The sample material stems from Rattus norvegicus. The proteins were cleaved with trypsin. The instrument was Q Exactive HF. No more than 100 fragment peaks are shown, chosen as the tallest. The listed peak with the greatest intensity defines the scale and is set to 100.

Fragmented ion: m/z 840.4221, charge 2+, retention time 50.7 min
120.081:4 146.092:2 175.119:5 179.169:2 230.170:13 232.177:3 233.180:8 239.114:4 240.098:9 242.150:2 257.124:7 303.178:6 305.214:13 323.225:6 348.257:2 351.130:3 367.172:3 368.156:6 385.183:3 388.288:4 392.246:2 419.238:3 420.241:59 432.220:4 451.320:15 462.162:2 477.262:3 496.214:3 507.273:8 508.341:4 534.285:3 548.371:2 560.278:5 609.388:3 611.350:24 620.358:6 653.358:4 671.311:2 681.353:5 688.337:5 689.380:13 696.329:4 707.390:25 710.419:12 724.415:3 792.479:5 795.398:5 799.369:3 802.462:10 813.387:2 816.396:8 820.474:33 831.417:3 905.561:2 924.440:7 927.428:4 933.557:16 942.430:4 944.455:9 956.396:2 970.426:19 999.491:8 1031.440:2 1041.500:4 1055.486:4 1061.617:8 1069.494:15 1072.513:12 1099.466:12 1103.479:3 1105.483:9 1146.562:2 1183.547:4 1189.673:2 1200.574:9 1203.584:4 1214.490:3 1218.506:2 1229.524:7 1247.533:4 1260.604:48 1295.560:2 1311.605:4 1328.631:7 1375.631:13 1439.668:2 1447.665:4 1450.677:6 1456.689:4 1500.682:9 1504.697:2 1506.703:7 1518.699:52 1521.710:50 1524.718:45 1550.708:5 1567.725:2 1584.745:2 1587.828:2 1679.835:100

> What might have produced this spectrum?
(tmtpro)-N(deam)GGFC(cam)EVC(cam)K(tmtpro)
Estimated confidence: secure, 99%

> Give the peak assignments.
451.320: y1+
611.350: y2+
710.419: y3+
999.491: y5+
1146.562: y6+
1203.584: y7+
1260.604: y8+
420.241: b1+
477.262: b2+
534.285: b3+
681.353: b4+
970.426: b6+
1069.494: b7+
1229.524: b8+
392.246: a1+
653.358: a4+
942.430: a6+
1041.500: a7+
831.417: precursor-H2O++
1679.835: precursor+
120.081: Imm-F
305.214: tag ion